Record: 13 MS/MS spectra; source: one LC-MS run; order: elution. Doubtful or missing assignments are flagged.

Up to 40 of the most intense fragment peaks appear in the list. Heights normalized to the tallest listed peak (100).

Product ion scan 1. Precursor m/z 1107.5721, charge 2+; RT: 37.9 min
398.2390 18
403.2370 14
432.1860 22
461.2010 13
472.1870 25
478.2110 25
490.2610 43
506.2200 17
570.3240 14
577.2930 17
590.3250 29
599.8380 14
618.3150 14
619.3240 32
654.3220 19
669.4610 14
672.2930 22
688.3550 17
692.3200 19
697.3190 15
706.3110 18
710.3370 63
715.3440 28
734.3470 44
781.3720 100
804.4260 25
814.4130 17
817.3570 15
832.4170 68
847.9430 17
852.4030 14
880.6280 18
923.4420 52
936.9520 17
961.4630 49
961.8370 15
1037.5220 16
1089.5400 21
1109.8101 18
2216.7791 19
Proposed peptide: unidentified

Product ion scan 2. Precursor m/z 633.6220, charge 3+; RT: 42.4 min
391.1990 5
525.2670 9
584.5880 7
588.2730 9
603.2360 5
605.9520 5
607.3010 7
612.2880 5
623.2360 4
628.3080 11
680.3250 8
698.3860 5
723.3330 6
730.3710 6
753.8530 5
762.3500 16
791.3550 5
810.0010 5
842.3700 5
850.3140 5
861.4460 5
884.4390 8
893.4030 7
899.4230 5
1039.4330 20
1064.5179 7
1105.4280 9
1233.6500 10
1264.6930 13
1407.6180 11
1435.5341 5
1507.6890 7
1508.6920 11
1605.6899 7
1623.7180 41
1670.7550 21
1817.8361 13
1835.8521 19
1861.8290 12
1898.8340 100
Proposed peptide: M[+15.9949]KDTDNEEEIREAFR - 30%; else anything else - 70%
Assigned peaks:
391.1990 5 ?
525.2670 9 y8++
584.5880 7 ?
588.2730 9 ?
603.2360 5 ?
605.9520 5 ?
607.3010 7 ?
612.2880 5 precursor-CH4SO+++
623.2360 4 ?
628.3080 11 ?
680.3250 8 ?
698.3860 5 ?
723.3330 6 ?
730.3710 6 ?
753.8530 5 ?
762.3500 16 ?
791.3550 5 ?
810.0010 5 ?
842.3700 5 ?
850.3140 5 b7
861.4460 5 ?
884.4390 8 ?
893.4030 7 ?
899.4230 5 ?
1039.4330 20 ?
1064.5179 7 ?
1105.4280 9 ?
1233.6500 10 ?
1264.6930 13 ?
1407.6180 11 ?
1435.5341 5 ?
1507.6890 7 ?
1508.6920 11 y12
1605.6899 7 y13-H2O
1623.7180 41 y13
1670.7550 21 ?
1817.8361 13 ?
1835.8521 19 ?
1861.8290 12 ?
1898.8340 100 ?

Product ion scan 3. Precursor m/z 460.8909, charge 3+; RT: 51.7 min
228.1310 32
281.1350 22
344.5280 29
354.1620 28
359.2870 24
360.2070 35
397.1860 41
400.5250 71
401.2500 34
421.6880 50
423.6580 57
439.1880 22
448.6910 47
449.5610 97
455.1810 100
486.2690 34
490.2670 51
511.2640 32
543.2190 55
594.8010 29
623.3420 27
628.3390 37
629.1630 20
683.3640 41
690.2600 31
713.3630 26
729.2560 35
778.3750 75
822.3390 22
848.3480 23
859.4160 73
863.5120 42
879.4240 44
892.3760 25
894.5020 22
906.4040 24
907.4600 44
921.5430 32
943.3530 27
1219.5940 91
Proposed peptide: unassigned

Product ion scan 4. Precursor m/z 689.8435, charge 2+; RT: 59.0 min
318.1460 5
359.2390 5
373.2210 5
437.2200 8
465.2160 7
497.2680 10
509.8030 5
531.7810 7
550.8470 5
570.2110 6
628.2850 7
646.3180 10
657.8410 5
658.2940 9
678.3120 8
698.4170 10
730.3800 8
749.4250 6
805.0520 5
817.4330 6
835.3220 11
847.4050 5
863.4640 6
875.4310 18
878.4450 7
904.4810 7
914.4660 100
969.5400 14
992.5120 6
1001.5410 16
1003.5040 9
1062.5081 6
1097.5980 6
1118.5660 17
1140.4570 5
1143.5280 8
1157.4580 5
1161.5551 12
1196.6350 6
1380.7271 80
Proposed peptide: none found

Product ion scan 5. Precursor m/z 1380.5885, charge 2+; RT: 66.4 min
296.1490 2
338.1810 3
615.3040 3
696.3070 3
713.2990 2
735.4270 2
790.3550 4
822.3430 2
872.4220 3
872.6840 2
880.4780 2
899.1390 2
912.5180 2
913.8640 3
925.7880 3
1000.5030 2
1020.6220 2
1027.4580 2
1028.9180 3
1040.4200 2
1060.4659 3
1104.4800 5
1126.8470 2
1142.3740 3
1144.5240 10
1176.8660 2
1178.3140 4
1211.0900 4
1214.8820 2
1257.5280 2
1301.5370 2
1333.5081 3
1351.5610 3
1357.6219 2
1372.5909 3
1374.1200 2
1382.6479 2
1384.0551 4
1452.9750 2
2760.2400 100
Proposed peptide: no reliable match

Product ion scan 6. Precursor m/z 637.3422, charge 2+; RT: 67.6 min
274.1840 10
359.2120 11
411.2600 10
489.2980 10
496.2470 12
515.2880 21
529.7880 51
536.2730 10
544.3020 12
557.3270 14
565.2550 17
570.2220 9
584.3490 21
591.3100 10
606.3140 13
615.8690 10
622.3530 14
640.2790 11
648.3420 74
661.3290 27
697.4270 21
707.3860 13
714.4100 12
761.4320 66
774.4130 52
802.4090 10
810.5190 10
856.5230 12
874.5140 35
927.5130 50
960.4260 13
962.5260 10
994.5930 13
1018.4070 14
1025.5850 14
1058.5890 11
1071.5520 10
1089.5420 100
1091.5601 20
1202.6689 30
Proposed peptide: unknown

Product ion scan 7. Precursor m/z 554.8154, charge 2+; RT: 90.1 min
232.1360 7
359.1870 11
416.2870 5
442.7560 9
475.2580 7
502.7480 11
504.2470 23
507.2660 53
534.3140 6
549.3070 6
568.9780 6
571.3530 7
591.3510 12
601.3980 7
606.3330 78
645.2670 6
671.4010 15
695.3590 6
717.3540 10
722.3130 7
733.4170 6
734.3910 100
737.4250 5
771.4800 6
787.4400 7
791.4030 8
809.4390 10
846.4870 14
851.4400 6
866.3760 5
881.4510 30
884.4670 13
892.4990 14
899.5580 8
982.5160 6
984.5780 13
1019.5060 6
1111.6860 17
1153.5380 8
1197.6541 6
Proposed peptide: no reliable match

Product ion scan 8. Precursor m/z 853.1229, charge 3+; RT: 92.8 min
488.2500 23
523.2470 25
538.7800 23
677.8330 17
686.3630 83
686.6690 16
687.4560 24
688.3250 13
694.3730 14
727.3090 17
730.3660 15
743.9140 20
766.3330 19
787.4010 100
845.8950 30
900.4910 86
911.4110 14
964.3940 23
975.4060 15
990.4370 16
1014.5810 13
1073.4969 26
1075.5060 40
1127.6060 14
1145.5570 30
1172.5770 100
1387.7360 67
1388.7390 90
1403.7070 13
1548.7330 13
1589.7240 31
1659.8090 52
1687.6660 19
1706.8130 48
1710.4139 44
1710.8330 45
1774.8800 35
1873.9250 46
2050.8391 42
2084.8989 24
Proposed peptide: unassigned
Several fragments fit a peptide of similar m/z: VRDPAGQEGYVPYNILTPYPGPR [z=3] - y6 686.3630, y8 900.4910, b10 1073.4969, b11 1172.5770, y12 1387.7360, b15 1659.8090

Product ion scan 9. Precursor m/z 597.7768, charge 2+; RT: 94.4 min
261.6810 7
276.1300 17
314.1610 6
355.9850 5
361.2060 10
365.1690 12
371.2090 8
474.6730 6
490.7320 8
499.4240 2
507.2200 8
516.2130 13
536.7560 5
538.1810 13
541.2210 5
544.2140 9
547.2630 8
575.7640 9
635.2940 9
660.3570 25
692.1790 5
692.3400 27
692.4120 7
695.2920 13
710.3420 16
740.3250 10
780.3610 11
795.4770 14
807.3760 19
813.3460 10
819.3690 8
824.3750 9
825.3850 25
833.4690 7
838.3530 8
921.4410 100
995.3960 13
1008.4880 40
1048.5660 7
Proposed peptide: not identified

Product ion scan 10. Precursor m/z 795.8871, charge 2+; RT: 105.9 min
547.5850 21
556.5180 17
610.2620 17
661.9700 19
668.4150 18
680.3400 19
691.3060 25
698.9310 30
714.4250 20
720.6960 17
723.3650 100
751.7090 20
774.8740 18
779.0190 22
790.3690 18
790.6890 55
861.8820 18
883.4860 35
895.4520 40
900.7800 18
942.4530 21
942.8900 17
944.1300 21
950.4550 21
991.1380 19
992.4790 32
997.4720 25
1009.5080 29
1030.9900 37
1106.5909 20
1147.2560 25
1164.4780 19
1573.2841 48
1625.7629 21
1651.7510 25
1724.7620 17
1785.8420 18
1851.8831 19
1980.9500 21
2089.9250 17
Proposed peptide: unidentified

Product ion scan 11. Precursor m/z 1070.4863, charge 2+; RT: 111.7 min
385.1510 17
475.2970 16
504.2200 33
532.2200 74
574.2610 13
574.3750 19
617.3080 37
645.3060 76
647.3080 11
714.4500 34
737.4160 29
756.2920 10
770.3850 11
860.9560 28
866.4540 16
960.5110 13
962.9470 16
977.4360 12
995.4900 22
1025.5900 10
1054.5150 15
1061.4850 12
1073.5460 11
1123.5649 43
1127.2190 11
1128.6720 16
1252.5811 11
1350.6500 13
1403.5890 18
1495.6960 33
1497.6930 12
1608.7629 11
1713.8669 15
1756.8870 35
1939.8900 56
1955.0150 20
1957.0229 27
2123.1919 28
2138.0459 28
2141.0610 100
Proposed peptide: unassigned

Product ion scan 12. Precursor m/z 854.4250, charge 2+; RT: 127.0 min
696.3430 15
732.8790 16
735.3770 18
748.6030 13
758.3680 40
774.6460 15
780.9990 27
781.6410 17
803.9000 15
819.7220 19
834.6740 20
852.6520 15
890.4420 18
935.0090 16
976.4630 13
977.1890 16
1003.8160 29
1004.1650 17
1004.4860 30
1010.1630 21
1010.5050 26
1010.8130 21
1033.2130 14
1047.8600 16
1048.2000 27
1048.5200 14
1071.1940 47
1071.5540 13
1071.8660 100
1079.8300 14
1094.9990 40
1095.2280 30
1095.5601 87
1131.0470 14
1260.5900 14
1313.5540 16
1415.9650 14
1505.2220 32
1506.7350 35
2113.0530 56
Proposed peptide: not identified

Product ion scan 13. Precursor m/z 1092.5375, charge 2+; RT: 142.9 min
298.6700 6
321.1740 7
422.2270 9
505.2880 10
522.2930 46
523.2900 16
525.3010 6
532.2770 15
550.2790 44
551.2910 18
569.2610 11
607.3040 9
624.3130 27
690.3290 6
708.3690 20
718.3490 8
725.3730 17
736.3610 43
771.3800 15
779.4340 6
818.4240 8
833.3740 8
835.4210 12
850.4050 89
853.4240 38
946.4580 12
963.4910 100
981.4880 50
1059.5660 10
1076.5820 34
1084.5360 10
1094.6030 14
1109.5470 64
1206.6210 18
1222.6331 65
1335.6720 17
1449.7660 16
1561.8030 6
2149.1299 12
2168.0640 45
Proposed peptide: none found

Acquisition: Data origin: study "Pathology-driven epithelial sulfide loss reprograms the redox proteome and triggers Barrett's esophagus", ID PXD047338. Organism: Homo sapiens. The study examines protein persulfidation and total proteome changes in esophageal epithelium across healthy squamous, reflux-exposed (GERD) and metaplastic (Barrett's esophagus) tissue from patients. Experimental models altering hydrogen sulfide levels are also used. Sample details: material: esophageal biopsy. Proteins were digested with trypsin. Acquisition was done on timsTOF Pro 2.